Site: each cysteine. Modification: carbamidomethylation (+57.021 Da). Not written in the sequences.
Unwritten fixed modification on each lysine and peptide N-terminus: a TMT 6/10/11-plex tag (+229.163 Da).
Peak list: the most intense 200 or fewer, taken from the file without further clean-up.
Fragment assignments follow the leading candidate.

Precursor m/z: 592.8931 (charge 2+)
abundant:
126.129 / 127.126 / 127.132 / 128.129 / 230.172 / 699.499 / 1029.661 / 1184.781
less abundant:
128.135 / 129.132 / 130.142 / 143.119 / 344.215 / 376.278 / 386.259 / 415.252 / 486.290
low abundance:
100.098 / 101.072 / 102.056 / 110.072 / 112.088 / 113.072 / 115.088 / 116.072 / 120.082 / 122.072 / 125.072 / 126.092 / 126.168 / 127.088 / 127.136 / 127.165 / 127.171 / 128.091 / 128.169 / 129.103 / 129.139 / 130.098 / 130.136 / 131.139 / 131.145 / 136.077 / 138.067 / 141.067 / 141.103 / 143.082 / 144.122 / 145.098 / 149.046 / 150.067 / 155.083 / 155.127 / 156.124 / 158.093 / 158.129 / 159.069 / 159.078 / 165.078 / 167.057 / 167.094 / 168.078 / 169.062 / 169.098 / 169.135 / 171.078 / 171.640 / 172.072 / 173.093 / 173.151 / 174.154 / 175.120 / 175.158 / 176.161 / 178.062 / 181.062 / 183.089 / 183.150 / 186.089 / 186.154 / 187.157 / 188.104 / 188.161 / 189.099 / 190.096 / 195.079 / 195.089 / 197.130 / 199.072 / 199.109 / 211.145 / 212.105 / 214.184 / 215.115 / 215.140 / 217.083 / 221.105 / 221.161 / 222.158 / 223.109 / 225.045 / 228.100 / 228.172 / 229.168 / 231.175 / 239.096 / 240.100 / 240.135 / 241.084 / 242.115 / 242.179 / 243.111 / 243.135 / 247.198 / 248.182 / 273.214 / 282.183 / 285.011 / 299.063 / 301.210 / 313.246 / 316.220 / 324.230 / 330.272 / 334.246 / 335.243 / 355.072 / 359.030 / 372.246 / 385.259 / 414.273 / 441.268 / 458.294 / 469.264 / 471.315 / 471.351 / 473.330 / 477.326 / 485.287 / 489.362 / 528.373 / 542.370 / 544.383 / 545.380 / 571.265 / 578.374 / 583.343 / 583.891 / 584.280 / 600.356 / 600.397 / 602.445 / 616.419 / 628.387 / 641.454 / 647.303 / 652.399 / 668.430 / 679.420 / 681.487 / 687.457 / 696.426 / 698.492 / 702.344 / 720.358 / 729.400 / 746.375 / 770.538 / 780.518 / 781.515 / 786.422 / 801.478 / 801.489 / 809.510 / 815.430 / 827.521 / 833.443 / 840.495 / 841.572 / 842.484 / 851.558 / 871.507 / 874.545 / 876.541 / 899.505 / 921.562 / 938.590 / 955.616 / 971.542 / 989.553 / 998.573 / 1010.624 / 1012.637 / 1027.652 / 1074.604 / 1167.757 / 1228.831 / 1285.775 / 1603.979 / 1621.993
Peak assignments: 376.278 = y1 +K; 489.362 = y2 +L; 602.445 = y3 +L; 699.499 = y4 +P; 770.538 = y5 +A; 841.572 = y6 +A; 344.215 = b1 +N; 415.252 = b2 +A; 486.290 = b3 +A; 583.343 = b4 +P; 696.426 = b5 +L; 809.510 = b6 +L; 471.351 = y2-H2O; 681.487 = y4-H2O; 469.264 = b3-NH3; 316.220 = a1; 458.294 = a3; 668.430 = a5; 781.515 = a6; 583.891 = p-H2O^2; 1184.781 = p; 240.135 = int(AAP); 282.183 = int(APL); 324.230 = int(PLL); 230.172 = cleaved tag; 126.129 = reporter ion; 127.126 = reporter ion; 127.132 = reporter ion; 127.136 = reporter ion; 128.129 = reporter ion; 128.135 = reporter ion; 129.132 = reporter ion; 129.139 = reporter ion; 130.136 = reporter ion; 130.142 = reporter ion; 131.139 = reporter ion; 131.145 = reporter ion; 231.175 = cleaved tag isotope
Candidates: {"NAAPLLK": "99%"}
Chemical formula: C49[13C]8H99N11[15N]2O13; Calculated mass: 1183.7694 Da; Mass error: +1.9 ppm; Matched intensity: 74%; Protein: Glutathione S-transferase (sspA, Q0K6A8); Protein's organism: Cupriavidus necator; Neutral mass: 1183.772 Da

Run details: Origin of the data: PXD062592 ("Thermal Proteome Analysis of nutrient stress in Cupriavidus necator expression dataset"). The sample analysed here came from Cupriavidus necator H16. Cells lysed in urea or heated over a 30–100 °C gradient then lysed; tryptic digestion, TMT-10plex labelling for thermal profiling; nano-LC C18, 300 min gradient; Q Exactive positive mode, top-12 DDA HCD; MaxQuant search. Sample details: strain: H16; material: cells. Proteins were cut into peptides with trypsin. Instrument: Q Exactive. Where isotope peaks gave a fragment's charge, it was converted to its singly charged m/z.